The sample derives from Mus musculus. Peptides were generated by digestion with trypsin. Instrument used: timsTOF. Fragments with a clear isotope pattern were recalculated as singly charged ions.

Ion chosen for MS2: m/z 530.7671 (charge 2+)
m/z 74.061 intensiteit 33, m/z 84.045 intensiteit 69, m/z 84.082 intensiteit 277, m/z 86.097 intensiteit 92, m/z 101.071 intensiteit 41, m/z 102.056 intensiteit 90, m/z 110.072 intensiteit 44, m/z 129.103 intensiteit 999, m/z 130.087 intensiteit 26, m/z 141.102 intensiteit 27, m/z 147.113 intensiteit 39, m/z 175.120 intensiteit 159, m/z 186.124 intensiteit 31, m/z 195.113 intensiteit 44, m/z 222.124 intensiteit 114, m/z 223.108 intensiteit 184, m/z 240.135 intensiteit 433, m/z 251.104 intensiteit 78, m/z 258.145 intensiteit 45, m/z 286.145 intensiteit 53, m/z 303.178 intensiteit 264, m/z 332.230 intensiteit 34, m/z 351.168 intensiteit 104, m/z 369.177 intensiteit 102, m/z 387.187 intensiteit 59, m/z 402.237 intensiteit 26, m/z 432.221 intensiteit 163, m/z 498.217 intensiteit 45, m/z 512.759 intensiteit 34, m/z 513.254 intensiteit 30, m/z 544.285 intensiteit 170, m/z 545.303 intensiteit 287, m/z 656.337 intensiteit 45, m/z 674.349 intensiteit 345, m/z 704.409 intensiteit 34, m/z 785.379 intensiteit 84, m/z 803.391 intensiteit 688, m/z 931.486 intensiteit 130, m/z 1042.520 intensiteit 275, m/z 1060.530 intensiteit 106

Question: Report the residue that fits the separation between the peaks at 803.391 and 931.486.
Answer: The two peaks differ by 128.095; this matches lysine (K), residue mass 128.095.

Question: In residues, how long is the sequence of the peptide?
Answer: Residue count: 8.

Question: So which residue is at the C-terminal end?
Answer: It is arginine (R).

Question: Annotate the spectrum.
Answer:
ion	m/z
y1	175.120
y2	303.178
y3	432.221
y4	545.303
y5	674.349
y6	803.391
y7	931.486
b2	258.145
b3	387.187
y5-H2O	656.337
y6-H2O	785.379
b2-H2O	240.135
b3-H2O	369.177
b4-H2O	498.217
a1	102.056
precursor	1060.530
E-H2O immonium	84.045
K-NH3 immonium	84.082
L/I immonium	86.097
Q immonium	101.071

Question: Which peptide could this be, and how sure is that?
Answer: EKEELEQR (confidence 0.99)

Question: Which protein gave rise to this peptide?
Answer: Eukaryotic translation initiation factor 3 subunit A (Eif3a, P23116), residues 590 to 597.

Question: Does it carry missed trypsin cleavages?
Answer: Yes, 1; the enzyme did not cut after K2.

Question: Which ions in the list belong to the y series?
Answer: y1, y2, y3, y4, y5, y6 and y7.